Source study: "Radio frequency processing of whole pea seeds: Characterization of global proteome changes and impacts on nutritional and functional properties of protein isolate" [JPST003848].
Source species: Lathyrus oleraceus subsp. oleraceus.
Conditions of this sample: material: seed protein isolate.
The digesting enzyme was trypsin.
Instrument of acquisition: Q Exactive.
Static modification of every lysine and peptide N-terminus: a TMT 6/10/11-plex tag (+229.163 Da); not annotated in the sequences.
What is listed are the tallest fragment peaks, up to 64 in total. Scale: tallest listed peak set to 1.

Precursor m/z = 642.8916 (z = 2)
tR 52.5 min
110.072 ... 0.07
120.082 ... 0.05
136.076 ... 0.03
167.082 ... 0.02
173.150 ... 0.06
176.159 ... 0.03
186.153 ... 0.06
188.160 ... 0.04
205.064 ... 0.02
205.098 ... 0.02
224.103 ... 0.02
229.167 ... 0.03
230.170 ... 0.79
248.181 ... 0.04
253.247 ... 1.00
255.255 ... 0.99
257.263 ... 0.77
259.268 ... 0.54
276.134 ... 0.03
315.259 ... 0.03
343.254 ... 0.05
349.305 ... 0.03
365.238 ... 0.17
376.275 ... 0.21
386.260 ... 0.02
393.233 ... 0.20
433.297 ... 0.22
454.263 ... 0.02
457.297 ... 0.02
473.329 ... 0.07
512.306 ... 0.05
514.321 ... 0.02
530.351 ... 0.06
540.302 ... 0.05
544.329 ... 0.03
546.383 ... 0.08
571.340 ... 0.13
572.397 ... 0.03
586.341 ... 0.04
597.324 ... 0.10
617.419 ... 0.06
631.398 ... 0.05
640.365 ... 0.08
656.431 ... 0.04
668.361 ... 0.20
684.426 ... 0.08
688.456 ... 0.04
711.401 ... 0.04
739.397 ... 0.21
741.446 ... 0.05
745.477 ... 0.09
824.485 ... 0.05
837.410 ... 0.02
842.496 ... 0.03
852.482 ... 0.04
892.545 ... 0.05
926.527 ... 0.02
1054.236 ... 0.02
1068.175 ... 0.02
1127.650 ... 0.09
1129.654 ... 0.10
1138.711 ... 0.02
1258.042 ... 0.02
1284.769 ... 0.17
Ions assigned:
ion	m/z
y1 +K	376.275
y2 +G	433.297
y3 +I	546.383
y4 +A	617.419
y5 +A	688.456
y6 +G	745.477
y7 +F	892.545
b1 +Y	393.233
b2 +F	540.302
b3 +G	597.324
b4 +A	668.361
b5 +A	739.397
b6 +I	852.482
a1	365.238
a2	512.306
a4	640.365
a5	711.401
a6	824.485
precursor	1284.769
internal FGA	276.134
imm F	120.082
imm Y	136.076
cleaved tag	230.170
Peptide candidates:
1. YFGAAIGK	very strong, 99%
Modifications: only the fixed ones; Calculated monoisotopic mass: 1283.7644 Da; Precursor error: +3.3 ppm; Explained intensity: 38%; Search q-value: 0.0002; From protein: Proteasome subunit alpha type (KIW84_012258, A0A9D5BHA0); Organism: Pisum sativum; Observed mass: 1283.769 Da